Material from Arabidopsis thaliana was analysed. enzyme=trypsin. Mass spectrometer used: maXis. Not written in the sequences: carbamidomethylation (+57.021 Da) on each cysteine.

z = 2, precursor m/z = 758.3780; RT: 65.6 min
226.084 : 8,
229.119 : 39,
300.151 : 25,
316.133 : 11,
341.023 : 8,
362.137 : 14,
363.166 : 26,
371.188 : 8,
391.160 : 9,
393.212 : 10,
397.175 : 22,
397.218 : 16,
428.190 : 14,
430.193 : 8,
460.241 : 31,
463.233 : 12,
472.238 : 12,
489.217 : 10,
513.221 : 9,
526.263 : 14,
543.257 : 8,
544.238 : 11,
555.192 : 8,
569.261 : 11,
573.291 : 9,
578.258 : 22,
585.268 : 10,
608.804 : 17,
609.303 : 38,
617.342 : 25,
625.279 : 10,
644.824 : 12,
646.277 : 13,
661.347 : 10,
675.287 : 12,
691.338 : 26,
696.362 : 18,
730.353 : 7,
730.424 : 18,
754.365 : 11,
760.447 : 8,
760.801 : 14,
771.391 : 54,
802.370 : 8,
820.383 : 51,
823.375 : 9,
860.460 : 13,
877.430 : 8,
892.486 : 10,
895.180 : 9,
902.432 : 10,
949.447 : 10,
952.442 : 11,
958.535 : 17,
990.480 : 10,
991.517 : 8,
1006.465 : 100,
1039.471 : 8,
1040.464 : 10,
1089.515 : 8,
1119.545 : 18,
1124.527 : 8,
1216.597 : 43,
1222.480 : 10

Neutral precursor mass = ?
1514.741 Da. Working: subtract the proton mass 1.00728 from the m/z, then multiply by 2.

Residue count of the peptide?
Residues: 13.

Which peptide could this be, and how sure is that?
DLAPLWEIDMQGK
How sure: 99%

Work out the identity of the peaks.
229.119 b2, 300.151 b3, 397.218 int. PLW, 463.233 y4, 526.263 int. PLWE, 544.238 int. WEID, 578.258 y5, 608.804 y10^2, 691.338 y6, 696.362 b6, 802.370 y7-18, 820.383 y7, 1006.465 y8, 1119.545 y9, 1216.597 y10

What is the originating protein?
Probable galacturonosyltransferase 3 (GAUT3, Q0WQD2), residues 513 to 525; number of other genes with the same peptide: 2.

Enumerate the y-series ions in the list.
y4, y5, y6, y7, y8, y9 and y10.

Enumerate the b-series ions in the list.
b2, b3 and b6.